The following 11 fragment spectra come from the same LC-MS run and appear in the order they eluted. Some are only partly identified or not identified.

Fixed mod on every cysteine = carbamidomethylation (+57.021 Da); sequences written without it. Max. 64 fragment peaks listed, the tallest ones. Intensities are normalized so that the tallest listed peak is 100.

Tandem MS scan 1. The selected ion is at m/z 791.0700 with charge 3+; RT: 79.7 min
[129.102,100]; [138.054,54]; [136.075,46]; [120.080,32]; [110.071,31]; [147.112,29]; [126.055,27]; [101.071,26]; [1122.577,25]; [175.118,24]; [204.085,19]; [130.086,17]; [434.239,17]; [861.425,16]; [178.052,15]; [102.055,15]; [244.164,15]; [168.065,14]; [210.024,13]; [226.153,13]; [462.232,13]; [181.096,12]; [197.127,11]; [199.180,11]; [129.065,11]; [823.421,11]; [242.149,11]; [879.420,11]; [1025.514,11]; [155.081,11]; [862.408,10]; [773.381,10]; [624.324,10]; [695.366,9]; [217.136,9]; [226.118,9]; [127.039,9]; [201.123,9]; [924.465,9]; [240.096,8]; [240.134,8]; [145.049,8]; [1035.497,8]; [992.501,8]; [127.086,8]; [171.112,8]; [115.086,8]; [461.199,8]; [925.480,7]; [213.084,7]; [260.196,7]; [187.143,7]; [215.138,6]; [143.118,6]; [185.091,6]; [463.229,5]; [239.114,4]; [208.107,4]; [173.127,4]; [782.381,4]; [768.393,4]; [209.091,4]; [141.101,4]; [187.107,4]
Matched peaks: 147.11 -> y_1 | 260.20 -> y_2 | 624.32 -> y_6 | 695.37 -> y_7 | 823.42 -> y_9 | 924.47 -> y_10 | 1025.51 -> y_11 | 1122.58 -> y_12 | 226.12 -> b_2 | 879.42 -> b_9 | 992.50 -> b_10 | 129.10 -> y_1-H2O | 130.09 -> y_1-NH3 | 208.11 -> b_2-H2O | 209.09 -> b_2-NH3 | 462.23 -> b_5-NH3 | 861.43 -> b_9-H2O | 862.41 -> b_9-NH3 | 101.07 -> a_1 | 136.08 -> imm(Y)
Candidate sequences:
#1 QPGPVTNGQLQ(+0.98)QPTTGAASGGYIK (confidence 0.35)
#2 QPGPVTNGQLQQ(+0.98)PTTGAASGGYIK (confidence 0.30)
#3 QPGPVTNGQLQQPTTGAASGGYIK as its M+1 isotope (confidence 0.25)
Observed mass: 2370.188 Da

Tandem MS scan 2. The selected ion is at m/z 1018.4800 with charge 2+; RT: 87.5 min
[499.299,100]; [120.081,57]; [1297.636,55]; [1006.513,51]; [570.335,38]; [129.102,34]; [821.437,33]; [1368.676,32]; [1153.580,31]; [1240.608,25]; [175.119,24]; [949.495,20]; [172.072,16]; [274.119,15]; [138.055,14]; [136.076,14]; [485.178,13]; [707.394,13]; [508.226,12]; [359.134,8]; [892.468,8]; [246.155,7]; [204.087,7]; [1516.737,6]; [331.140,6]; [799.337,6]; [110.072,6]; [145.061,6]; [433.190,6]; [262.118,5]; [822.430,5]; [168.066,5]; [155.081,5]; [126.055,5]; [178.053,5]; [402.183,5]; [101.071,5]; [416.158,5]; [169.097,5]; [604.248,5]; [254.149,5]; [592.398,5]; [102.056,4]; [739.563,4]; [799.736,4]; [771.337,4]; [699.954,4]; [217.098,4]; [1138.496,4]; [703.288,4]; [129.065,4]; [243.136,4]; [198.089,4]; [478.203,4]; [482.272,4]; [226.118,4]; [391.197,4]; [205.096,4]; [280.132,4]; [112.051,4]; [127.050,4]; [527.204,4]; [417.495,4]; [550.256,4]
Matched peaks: 175.12 -> y_1 | 246.16 -> y_2 | 499.30 -> y_5 | 570.34 -> y_6 | 707.39 -> y_7 | 821.44 -> y_9 | 892.47 -> y_10 | 949.50 -> y_11 | 1006.51 -> y_12 | 1153.58 -> y_13 | 1240.61 -> y_14 | 1297.64 -> y_15 | 1368.68 -> y_16 | 172.07 -> b_2 | 482.27 -> y_5-NH3 | 359.13 -> b_4-NH3 | 416.16 -> b_5-NH3 | 101.07 -> internal-AG-CO | 127.05 -> internal-GS-H2O | 129.07 -> internal-AG | 145.06 -> internal-GS | 155.08 -> internal-PG | 169.10 -> internal-AP | 205.10 -> internal-FG | 226.12 -> internal-APG | 254.15 -> internal-PGV | 262.12 -> internal-NF | 110.07 -> imm(H) | 120.08 -> imm(F)
Candidate sequences:
#1 GNFGGSFAGSFGGAGGHAPGVAR as its M+1 isotope (confidence 0.90)
Observed mass: 2034.945 Da (M+1 peak)

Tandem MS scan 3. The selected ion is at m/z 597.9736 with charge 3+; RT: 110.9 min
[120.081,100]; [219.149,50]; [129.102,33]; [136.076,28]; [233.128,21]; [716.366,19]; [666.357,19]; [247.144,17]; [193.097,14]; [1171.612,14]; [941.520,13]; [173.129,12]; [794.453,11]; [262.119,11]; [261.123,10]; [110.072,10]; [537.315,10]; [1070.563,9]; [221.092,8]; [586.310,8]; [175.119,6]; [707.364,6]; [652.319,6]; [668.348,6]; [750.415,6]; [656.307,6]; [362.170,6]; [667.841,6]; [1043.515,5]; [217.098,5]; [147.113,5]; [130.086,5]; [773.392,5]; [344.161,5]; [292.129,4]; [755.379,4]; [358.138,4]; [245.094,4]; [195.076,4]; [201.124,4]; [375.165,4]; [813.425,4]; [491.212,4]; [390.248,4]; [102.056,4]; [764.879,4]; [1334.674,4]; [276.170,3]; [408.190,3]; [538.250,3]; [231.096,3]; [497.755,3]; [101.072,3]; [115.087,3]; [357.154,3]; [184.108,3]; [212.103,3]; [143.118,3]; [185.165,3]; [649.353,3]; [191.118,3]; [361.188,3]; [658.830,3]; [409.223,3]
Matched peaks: 147.11 -> y_1 | 390.25 -> y_3 | 537.32 -> y_4 | 666.36 -> y_5 | 794.45 -> y_6 | 941.52 -> y_7 | 1070.56 -> y_8 | 1171.61 -> y_9 | 586.31 -> y_9^2+ | 1334.67 -> y_10 | 667.84 -> y_10^2+ | 716.37 -> y_11^2+ | 773.39 -> y_12^2+ | 247.14 -> b_2 | 361.19 -> b_3 | 129.10 -> y_1-H2O | 130.09 -> y_1-NH3 | 658.83 -> y_10-H2O^2+ | 707.36 -> y_11-H2O^2+ | 764.88 -> y_12-NH3^2+ | 344.16 -> b_3-NH3 | 219.15 -> a_2 | 184.11 -> internal-NP-CO | 212.10 -> internal-NP | 231.10 -> internal-TE | 233.13 -> internal-PY-CO | 261.12 -> internal-PY | 262.12 -> internal-FN | 276.17 -> internal-FK | 362.17 -> internal-PYT | 375.17 -> internal-NPY | 491.21 -> internal-PYTE | 102.06 -> imm(E) | 120.08 -> imm(F) | 136.08 -> imm(Y) | 668.35 -> y_10^2+ isotope
Candidate sequences:
#1 VFNPYTEFKEFSRK (confidence 0.99)
Observed mass: 1790.899 Da

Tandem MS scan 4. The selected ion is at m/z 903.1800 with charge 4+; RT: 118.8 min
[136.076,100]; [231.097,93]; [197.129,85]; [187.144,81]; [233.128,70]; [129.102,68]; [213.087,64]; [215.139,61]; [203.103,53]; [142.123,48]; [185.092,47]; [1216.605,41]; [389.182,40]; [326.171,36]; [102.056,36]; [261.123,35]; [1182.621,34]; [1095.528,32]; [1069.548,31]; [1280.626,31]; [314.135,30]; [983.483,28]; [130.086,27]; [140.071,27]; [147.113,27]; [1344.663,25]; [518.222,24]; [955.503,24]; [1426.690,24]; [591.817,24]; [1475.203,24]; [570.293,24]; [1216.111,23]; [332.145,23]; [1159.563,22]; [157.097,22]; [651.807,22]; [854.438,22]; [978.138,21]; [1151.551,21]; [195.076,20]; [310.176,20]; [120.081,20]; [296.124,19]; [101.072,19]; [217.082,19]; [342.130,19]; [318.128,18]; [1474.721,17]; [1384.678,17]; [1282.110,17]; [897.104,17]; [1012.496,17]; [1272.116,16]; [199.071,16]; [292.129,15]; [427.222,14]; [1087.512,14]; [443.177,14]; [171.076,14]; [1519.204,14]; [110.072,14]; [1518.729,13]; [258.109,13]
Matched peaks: 147.11 -> y_1 | 310.18 -> y_2 | 570.29 -> y_4 | 854.44 -> y_6 | 955.50 -> y_7 | 1069.55 -> y_8 | 1182.62 -> y_9 | 591.82 -> y_9^2+ | 1384.68 -> y_11 | 1095.53 -> y_18^2+ | 1159.56 -> y_19^2+ | 1216.11 -> y_20^2+ | 1280.63 -> y_21^2+ | 897.10 -> y_22^3+ | 1426.69 -> y_23^2+ | 1475.20 -> y_24^2+ | 1518.73 -> y_25^2+ | 215.14 -> b_2 | 129.10 -> y_1-H2O | 130.09 -> y_1-NH3 | 1272.12 -> y_21-NH3^2+ | 197.13 -> b_2-H2O | 326.17 -> b_3-H2O | 427.22 -> b_4-H2O | 187.14 -> a_2 | 157.10 -> internal-SP-CO | 185.09 -> internal-SP | 199.07 -> internal-ES-H2O | 203.10 -> internal-TE-CO | 213.09 -> internal-TE-H2O | 217.08 -> internal-ES | 231.10 -> internal-TE | 233.13 -> internal-PY-CO | 261.12 -> internal-PY | 296.12 -> internal-ESP-H2O | 314.14 -> internal-ESP | 318.13 -> internal-TES | 332.15 -> internal-TET | 101.07 -> imm(Q) | 102.06 -> imm(E) | 136.08 -> imm(Y) | 1216.61 -> y_20^2+ isotope
Candidate sequences:
#1 ITETESPYQ(+0.98)ELQGQRSDVYSDLNTQRPYYK (confidence 0.85)
#2 ITETESPYQELQGQRSDVYSDLNTQRPYYK as its M+1 isotope (confidence 0.15)
Observed mass: 3608.691 Da

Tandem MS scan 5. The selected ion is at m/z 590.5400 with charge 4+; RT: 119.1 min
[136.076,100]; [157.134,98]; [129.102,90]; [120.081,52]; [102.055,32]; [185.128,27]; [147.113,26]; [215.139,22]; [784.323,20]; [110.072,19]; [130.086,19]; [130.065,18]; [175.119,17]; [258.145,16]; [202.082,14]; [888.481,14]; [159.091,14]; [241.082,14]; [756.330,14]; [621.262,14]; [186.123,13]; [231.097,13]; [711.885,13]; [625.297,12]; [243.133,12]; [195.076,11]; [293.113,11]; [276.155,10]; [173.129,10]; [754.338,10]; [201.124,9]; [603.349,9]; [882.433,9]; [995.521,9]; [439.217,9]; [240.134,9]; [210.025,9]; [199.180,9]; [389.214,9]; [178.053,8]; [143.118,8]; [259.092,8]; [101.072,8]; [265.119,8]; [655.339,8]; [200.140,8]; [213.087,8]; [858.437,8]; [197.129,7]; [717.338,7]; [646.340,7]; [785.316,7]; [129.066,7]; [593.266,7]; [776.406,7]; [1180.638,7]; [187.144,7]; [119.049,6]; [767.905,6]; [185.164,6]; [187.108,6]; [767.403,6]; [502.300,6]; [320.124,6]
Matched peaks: 147.11 -> y_1 | 276.16 -> y_2 | 439.22 -> y_3 | 625.30 -> y_4 | 754.34 -> y_5 | 882.43 -> y_6 | 995.52 -> y_7 | 1180.64 -> y_9 | 655.34 -> y_10^2+ | 711.89 -> y_11^2+ | 776.41 -> y_12^2+ | 185.13 -> b_2 | 129.10 -> y_1-H2O | 130.09 -> y_1-NH3 | 258.15 -> y_2-H2O | 646.34 -> y_10-H2O^2+ | 767.40 -> y_12-H2O^2+ | 157.13 -> a_2 | 186.12 -> internal-GK | 215.14 -> internal-LE-CO | 231.10 -> internal-EE-CO | 241.08 -> internal-EE-H2O | 243.13 -> internal-LE | 259.09 -> internal-EE | 265.12 -> internal-YE-CO | 293.11 -> internal-YE | 102.06 -> imm(E) | 136.08 -> imm(Y) | 159.09 -> imm(W) | 767.91 -> y_12-H2O^2+ isotope
Candidate sequences:
#1 ALEESN(+0.98)YELEGKIKEWYEK (confidence 0.90)
#2 ALEESNYELEGKIKEWYEK as its M+1 isotope (confidence 0.05)
Observed mass: 2358.131 Da

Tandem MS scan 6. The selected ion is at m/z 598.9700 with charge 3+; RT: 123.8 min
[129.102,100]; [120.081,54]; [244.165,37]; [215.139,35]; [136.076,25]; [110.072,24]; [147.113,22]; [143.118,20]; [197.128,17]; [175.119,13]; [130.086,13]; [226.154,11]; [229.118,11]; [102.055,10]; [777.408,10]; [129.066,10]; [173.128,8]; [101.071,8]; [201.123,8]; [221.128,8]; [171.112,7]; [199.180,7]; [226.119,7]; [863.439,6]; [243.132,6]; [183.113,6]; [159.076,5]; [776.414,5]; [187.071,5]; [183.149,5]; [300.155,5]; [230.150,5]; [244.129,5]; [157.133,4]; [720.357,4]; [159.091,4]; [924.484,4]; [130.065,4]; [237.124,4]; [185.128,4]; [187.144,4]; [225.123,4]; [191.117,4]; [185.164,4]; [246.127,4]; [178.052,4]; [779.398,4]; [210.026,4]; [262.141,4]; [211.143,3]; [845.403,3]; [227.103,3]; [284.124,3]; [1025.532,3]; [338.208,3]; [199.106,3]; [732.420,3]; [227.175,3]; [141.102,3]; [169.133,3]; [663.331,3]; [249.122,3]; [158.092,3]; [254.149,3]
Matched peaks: 147.11 -> y_1 | 244.17 -> y_2 | 732.42 -> y_6 | 863.44 -> y_7 | 720.36 -> y_12^2+ | 243.13 -> b_2 | 129.10 -> y_1-H2O | 130.09 -> y_1-NH3 | 226.15 -> y_2-H2O | 225.12 -> b_2-H2O | 338.21 -> b_3-H2O | 102.06 -> a_1 | 215.14 -> a_2 | 300.16 -> internal-LDA | 120.08 -> imm(F)
Candidate sequences:
#1 EILDAFDKMCSKLPK (confidence 0.90)
Observed mass: 1793.888 Da

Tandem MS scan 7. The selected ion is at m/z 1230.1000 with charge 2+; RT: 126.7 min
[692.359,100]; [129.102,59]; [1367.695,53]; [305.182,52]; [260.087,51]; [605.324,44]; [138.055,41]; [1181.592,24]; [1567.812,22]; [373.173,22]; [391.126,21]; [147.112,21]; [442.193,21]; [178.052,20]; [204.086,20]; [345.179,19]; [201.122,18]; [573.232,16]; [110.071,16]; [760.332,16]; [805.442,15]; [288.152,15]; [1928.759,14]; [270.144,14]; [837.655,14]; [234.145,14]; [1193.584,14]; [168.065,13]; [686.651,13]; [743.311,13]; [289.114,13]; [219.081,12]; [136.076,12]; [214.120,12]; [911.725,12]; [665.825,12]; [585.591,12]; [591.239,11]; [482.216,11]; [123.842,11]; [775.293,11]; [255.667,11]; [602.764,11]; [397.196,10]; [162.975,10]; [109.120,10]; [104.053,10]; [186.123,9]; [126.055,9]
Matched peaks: 147.11 -> y_1 | 234.15 -> y_2 | 305.18 -> y_3 | 605.32 -> y_6 | 692.36 -> y_7 | 805.44 -> y_8 | 1181.59 -> y_12 | 1367.70 -> y_14 | 1567.81 -> y_16 | 219.08 -> b_2 | 391.13 -> b_4 | 591.24 -> b_6 | 129.10 -> y_1-H2O | 288.15 -> y_3-NH3 | 573.23 -> b_6-H2O | 775.29 -> b_8-NH3 | 186.12 -> internal-NV-CO | 201.12 -> internal-LS | 214.12 -> internal-NV | 260.09 -> internal-SGD | 289.11 -> internal-SSN | 373.17 -> internal-SGDL | 104.05 -> imm(M)
Candidate sequences:
#1 MSGDLSSNVTVSVTSSTISSNVASK as its M+1 isotope (confidence 0.55)
#2 MSGDLSSN(+0.98)VTVSVTSSTISSNVASK (confidence 0.30)
Observed mass: 2458.185 Da (M+1 peak)

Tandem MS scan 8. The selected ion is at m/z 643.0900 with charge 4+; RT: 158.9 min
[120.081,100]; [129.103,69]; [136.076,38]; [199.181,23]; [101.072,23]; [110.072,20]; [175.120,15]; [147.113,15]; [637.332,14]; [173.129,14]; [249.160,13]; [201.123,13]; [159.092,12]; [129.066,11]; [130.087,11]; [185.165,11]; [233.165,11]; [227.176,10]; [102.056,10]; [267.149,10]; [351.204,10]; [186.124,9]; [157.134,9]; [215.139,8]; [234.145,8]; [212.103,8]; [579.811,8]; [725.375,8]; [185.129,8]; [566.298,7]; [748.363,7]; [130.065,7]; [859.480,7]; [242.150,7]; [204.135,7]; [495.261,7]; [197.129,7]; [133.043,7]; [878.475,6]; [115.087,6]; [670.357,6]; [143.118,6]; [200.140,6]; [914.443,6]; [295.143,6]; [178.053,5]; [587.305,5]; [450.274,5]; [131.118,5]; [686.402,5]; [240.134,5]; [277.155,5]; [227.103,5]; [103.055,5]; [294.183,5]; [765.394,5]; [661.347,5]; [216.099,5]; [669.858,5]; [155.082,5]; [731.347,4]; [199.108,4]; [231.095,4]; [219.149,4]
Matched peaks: 147.11 -> y_1 | 294.18 -> y_2 | 495.26 -> y_4 | 566.30 -> y_5 | 637.33 -> y_6 | 765.39 -> y_7 | 878.48 -> y_8 | 277.16 -> b_2 | 859.48 -> b_7 | 579.81 -> b_10^2+ | 661.35 -> b_11^2+ | 725.38 -> b_12^2+ | 129.10 -> y_1-H2O | 130.09 -> y_1-NH3 | 748.36 -> y_7-NH3 | 249.16 -> a_2 | 101.07 -> imm(Q) | 110.07 -> imm(H) | 120.08 -> imm(F) | 136.08 -> imm(Y)
Candidate sequences:
#1 LYGFKIHPMAYQLQLQAASNFK as its M+1 isotope (confidence 0.80)
#2 LYGFKIHPMAYQLQ(+0.98)LQAASNFK (confidence 0.10)
Observed mass: 2568.331 Da (M+1 peak)

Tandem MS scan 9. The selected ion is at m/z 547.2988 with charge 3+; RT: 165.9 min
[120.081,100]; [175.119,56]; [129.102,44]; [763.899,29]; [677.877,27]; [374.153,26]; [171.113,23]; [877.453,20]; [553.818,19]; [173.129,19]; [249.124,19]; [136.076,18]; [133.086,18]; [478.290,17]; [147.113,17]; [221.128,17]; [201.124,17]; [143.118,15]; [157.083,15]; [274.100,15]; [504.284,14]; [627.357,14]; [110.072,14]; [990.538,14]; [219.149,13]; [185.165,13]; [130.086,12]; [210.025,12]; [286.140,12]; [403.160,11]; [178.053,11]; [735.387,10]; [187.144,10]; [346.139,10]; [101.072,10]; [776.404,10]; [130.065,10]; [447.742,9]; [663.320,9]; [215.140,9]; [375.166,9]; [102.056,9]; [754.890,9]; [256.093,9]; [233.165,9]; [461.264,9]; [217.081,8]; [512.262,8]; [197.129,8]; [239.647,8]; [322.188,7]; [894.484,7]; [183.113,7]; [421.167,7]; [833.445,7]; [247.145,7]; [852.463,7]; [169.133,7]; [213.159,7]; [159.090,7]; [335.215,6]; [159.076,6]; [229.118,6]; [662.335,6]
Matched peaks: 175.12 -> y_1 | 478.29 -> y_3 | 239.65 -> y_3^2+ | 894.48 -> y_7 | 447.74 -> y_7^2+ | 504.28 -> y_8^2+ | 553.82 -> y_9^2+ | 627.36 -> y_10^2+ | 677.88 -> y_11^2+ | 735.39 -> y_12^2+ | 763.90 -> y_13^2+ | 171.11 -> b_2 | 286.14 -> b_3 | 461.26 -> y_3-NH3 | 662.34 -> y_5-H2O | 663.32 -> y_5-NH3 | 776.40 -> y_6-NH3 | 877.45 -> y_7-NH3 | 990.54 -> y_8-NH3 | 754.89 -> y_13-H2O^2+ | 143.12 -> a_2 | 173.13 -> internal-LS-CO | 183.11 -> internal-LS-H2O | 185.17 -> internal-VL-CO | 187.14 -> internal-LT-CO | 197.13 -> internal-LT-H2O | 201.12 -> internal-LS | 213.16 -> internal-VL | 215.14 -> internal-LT | 217.08 -> internal-DT | 219.15 -> internal-FV-CO | 221.13 -> internal-TF-CO | 247.15 -> internal-FV | 249.12 -> internal-TF | 120.08 -> imm(F)
Candidate sequences:
#1 LGDTFVLTLSDFRR (confidence 0.99)
Observed mass: 1638.875 Da

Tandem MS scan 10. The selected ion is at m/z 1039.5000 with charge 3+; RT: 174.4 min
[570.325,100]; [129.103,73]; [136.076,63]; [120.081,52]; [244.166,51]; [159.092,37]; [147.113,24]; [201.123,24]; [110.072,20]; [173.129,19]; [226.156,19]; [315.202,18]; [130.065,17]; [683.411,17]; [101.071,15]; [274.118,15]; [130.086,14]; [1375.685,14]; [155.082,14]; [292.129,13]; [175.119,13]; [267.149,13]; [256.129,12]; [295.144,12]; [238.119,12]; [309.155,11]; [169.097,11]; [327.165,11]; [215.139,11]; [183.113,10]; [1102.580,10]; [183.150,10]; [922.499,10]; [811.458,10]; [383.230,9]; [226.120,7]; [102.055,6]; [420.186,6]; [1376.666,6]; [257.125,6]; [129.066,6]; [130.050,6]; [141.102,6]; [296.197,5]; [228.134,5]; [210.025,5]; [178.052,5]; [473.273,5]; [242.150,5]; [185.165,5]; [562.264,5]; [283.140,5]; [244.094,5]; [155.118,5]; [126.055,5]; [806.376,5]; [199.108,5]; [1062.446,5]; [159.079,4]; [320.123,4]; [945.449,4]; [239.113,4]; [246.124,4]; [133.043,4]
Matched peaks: 147.11 -> y_1 | 244.17 -> y_2 | 315.20 -> y_3 | 473.27 -> y_5 | 570.33 -> y_6 | 683.41 -> y_7 | 811.46 -> y_8 | 1102.58 -> y_10 | 1375.69 -> y_12 | 201.12 -> b_2 | 129.10 -> y_1-H2O | 130.09 -> y_1-NH3 | 226.16 -> y_2-H2O | 228.13 -> y_5-H2O^2+ | 922.50 -> y_9-NH3 | 183.11 -> b_2-H2O | 296.20 -> b_3-H2O | 383.23 -> b_4-H2O | 1062.45 -> b_11-H2O | 173.13 -> a_2 | 141.10 -> internal-AP-CO | 155.08 -> internal-PG | 169.10 -> internal-AP | 215.14 -> internal-TI | 238.12 -> internal-PGT-H2O | 242.15 -> internal-QL | 246.12 -> internal-SW-CO | 256.13 -> internal-PGT | 257.13 -> internal-QQ | 274.12 -> internal-SW | 292.13 -> internal-YQ | 327.17 -> internal-PGTA | 420.19 -> internal-YQQ | 101.07 -> imm(Q) | 133.04 -> imm(C(cam)) | 136.08 -> imm(Y) | 159.09 -> imm(W)
Candidate sequences:
#1 VTISCSGSSSNIGNNYVSWYQQLPGTAPK as its M+1 isotope (confidence 0.85)
Observed mass: 3115.478 Da (M+1 peak)

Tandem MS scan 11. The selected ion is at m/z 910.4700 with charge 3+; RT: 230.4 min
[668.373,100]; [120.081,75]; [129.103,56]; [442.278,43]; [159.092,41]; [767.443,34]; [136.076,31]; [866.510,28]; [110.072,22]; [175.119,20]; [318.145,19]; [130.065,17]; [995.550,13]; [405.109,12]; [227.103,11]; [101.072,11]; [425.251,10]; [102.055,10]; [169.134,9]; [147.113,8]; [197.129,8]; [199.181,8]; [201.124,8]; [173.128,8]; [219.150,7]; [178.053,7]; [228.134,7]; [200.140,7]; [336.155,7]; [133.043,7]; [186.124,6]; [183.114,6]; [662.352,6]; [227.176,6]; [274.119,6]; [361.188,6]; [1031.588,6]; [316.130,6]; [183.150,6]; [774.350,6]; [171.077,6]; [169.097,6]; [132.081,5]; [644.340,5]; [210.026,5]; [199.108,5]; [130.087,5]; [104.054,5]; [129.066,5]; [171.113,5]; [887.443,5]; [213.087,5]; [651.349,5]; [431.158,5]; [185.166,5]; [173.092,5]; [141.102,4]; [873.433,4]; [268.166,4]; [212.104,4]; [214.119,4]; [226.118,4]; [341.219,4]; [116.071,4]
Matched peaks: 175.12 -> y_1 | 442.28 -> y_4 | 668.37 -> y_6 | 767.44 -> y_7 | 866.51 -> y_8 | 995.55 -> y_9 | 336.16 -> b_3 | 662.35 -> b_6 | 1031.59 -> b_9 | 425.25 -> y_4-NH3 | 651.35 -> y_6-NH3 | 171.08 -> b_2-H2O | 318.15 -> b_3-H2O | 644.34 -> b_6-H2O | 169.13 -> internal-VP-CO | 171.11 -> internal-VA | 186.12 -> internal-VN-CO | 197.13 -> internal-VP | 199.11 -> internal-PE-CO | 199.18 -> internal-IL-CO | 200.14 -> internal-NI-CO | 214.12 -> internal-VN | 227.10 -> internal-PE | 227.18 -> internal-IL | 228.13 -> internal-NI | 268.17 -> internal-PVA | 316.13 -> internal-WE | 341.22 -> internal-NIL | 361.19 -> internal-FVN | 405.11 -> internal-CED | 431.16 -> internal-EDW | 101.07 -> imm(Q) | 102.06 -> imm(E) | 120.08 -> imm(F) | 133.04 -> imm(C(cam)) | 159.09 -> imm(W)
Candidate sequences:
#1 STFVNILKQLCEDWEVVPEPVAR (confidence 0.90)
Observed mass: 2728.388 Da

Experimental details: The specimen is from Homo sapiens. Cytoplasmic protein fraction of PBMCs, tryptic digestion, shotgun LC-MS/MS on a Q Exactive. Protein digestion was performed with trypsin. Frag. method: HCD.